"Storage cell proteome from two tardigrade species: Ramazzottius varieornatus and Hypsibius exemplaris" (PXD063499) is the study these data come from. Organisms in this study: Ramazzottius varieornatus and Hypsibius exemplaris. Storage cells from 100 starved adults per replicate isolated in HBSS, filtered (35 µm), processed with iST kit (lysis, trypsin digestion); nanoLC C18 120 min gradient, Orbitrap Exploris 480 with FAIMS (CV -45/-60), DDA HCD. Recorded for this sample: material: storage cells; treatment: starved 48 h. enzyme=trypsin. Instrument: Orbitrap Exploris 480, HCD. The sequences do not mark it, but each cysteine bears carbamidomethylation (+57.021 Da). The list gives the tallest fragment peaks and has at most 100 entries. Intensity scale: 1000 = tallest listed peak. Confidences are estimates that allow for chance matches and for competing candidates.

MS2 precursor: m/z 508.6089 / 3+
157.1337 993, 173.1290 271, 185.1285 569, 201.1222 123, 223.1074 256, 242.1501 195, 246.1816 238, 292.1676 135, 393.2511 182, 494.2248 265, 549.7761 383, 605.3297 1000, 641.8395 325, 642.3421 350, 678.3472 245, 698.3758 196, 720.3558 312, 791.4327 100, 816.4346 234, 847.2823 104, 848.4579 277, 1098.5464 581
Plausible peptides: {"GAIAISYKDPDFVK": 0.99}
Molecular formula: C71H110N16O21
Calculated mass: 1522.8031 Da
Intensity explained: 87%
Bond coverage: 8 of 13
Protein match: Quinone oxidoreductase (BV898_05089, A0A1W0X0P3)
Protein positions: 194-207
Protein's organism: Hypsibius exemplaris
Neutral mass: 1522.805 Da
Order not fixed by the main ion series: G1-A2, A4-I5, S6-Y7, P10-D11, V13-K14
Assigned peaks: y2 at 246.1816, y3 at 393.2511, y5 at 605.3297, y6 at 720.3558, y7 at 848.4579, y9 at 1098.5464, y9^2 at 549.7761, y11^2 at 641.8395, y12^2 at 698.3758, b3 at 242.1501, internal AI-28 at 157.1337, internal IS-28 at 173.1290, internal AI at 185.1285, internal IS at 201.1222, internal YK at 292.1676, internal SYKD at 494.2248, y11^2 iso1 at 642.3421